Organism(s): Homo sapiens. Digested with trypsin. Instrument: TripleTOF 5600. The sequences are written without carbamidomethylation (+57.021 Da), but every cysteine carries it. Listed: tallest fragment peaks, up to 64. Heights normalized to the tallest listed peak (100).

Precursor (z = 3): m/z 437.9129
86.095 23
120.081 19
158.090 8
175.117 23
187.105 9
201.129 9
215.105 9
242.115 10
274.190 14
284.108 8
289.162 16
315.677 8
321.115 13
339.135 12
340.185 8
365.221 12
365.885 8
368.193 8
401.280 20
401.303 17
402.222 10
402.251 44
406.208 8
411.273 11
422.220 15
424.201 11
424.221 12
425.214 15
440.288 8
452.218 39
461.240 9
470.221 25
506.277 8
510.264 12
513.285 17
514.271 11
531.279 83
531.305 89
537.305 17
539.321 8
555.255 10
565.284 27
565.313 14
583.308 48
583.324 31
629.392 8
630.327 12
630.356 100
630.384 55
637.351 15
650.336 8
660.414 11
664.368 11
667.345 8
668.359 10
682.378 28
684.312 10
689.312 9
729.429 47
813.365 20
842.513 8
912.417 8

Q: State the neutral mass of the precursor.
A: That works out to 1310.717 Da: (m/z − 1.00728) × 3.

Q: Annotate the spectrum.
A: 175.117 -> y1 +R, 274.190 -> y2 +V, 402.251 -> y3 +Q, 531.279 -> y4 +E, 630.356 -> y5 +V, 315.677 -> y5^2, 729.429 -> y6 +V, 365.221 -> y6^2, 842.513 -> y7 +L, 470.221 -> b5, 583.308 -> b6 +L, 682.378 -> b7 +V, 158.090 -> y1-17, 513.285 -> y4-18, 514.271 -> y4-17, 339.135 -> b4-18, 452.218 -> b5-18, 664.368 -> b7-18, 242.115 -> a3, 86.095 -> imm(L/I)

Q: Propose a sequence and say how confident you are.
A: DGPSLLVVEQVR, very strong

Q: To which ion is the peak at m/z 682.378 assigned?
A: m/z 682.378 corresponds to b7, i.e. the first 7 residues (DGPSLLV), charge 1+.

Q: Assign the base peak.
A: m/z 630.356 is labelled y5, which refers to the last 5 residues (VEQVR), charge 1+.

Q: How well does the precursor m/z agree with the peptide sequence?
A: The calculated value is m/z 437.9137, and the resulting error is -1.9 ppm.

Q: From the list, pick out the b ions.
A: b5, b6 and b7.